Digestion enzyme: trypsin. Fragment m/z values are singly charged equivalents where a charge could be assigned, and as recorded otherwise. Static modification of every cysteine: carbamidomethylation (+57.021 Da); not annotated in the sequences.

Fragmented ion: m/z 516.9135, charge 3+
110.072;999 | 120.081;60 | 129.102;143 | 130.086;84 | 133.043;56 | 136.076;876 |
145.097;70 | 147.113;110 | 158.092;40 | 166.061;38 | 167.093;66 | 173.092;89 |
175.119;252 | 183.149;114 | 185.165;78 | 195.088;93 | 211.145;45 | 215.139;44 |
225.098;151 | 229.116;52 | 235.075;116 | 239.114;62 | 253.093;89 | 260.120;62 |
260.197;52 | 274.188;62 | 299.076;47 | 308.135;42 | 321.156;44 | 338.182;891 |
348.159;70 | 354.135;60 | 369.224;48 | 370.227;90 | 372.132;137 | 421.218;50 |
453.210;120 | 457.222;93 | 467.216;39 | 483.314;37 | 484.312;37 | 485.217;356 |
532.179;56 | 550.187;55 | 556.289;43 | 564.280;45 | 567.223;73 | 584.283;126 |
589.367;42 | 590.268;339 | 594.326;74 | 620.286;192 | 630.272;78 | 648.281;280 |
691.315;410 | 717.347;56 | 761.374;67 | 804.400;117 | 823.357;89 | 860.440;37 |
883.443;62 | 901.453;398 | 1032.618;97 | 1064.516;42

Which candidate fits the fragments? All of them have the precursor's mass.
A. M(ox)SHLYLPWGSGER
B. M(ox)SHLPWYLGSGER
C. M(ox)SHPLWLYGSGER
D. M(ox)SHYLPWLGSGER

It is A, M(ox)SHLYLPWGSGER.

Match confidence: high, 95%
Fragment annotation: 110.072 imm. H | 136.076 imm. Y | 158.092 y1-NH3 | 175.119 y1 | 183.149 internal-LP-CO | 211.145 internal-LP | 225.098 internal-SH | 235.075 b2 | 308.135 b3-CH4SO | 338.182 internal-SHL | 372.132 b3 | 421.218 b4-CH4SO | 457.222 a4 | 485.217 b4 | 584.283 b5-CH4SO | 620.286 a5 | 630.272 b5-H2O | 648.281 b5 | 691.315 y6 | 883.443 y8-H2O | 901.453 y8 | 1064.516 y9